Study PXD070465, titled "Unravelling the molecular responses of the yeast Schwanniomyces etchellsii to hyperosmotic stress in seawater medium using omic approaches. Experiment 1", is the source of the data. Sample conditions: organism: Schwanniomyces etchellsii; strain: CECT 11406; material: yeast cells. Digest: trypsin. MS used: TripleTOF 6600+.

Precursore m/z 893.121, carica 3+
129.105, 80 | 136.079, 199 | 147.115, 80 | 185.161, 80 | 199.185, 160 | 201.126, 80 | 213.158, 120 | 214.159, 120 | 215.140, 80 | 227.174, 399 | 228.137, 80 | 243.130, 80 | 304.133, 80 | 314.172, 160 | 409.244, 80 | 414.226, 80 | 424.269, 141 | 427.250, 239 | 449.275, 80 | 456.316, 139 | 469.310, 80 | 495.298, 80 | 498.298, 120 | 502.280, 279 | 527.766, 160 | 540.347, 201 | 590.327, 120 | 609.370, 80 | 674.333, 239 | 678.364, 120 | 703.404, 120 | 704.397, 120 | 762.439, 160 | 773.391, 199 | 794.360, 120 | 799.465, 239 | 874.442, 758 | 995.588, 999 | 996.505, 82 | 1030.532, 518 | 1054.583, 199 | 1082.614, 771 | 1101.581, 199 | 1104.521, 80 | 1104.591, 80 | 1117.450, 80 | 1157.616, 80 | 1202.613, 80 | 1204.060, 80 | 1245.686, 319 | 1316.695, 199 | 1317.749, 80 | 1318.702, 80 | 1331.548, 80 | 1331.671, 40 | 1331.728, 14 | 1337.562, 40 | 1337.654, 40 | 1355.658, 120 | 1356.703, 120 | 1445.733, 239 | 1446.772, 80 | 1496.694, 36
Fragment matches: 502.280 y4; 674.333 y6; 773.391 y7; 874.442 y8; 1030.532 y10; 1101.581 y11; 1202.613 y12; 1331.671 y13; 228.137 b2; 1054.583 b10; 243.130 y4-NH3^2+
Peptide: INADKATIQVYEETAGVTVGDPVMR [0.90]
PTMs: none
Molecular formula: C115H189N31O40S
Intensity explained: 25%
Bonds covered: 10 of 24
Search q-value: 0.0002
Residues whose order the peaks leave open: I1-N2, A3-V10, Y11-E12, G16-V17, G20-D21, P22-R25
Looks chimeric with: ILIEAYSPVGGTGAPVLK (2+), giving 227.174 b2; 456.316 y4; 703.404 b6; 799.465 y9; 995.588 y11; 1082.614 y12; 1245.686 y13